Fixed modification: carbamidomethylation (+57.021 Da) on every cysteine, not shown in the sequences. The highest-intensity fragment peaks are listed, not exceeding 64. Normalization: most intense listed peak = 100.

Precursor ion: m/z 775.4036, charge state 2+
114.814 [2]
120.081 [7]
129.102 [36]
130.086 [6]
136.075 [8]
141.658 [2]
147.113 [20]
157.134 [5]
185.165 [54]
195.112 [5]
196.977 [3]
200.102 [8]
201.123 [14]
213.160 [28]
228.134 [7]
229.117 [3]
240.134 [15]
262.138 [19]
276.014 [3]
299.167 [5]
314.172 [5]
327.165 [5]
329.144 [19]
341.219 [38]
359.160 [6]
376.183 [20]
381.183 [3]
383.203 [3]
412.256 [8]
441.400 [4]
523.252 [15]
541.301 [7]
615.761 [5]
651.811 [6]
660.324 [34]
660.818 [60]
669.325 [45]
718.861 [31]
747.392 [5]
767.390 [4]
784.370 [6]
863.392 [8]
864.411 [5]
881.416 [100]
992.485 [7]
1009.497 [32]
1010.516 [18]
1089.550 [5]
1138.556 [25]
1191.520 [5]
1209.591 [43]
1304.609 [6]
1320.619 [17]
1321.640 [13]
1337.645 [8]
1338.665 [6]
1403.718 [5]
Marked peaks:
- imm F, 120.081
- y(1)-H2O, 129.102
- y(1)-NH3, 130.086
- y(1), 147.113
- a(2), 185.165
- int QA, 200.102
- b(2), 213.160
- int VQ, 228.134
- y(2), 262.138
- int QAE, 329.144
- b(3), 341.219
- y(3)-NH3, 359.160
- y(3), 376.183
- b(4), 412.256
- y(4), 523.252
- b(5), 541.301
- y(11)-H2O++, 660.324
- y(11)-NH3++, 660.818
- y(11)++, 669.325
- y(12)++, 718.861
- y(6), 784.370
- y(7), 881.416
- y(8)-NH3, 992.485
- y(8), 1009.497
- y(9), 1138.556
- y(10), 1209.591
- y(11)-NH3, 1320.619
- y(11), 1337.645
Best candidate: IVQAEKPNFFNDK - 0.99
Monoisotopic mass: 1548.7936 Da | Error: -0.6 ppm | Matched intensity: 80% | Cleavages seen: 11 of 12 | From protein: 5'-nucleotidase domain-containing protein 3 (NT5DC3, Q86UY8)

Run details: The sample was obtained from Homo sapiens. Acquired with HCD fragmentation.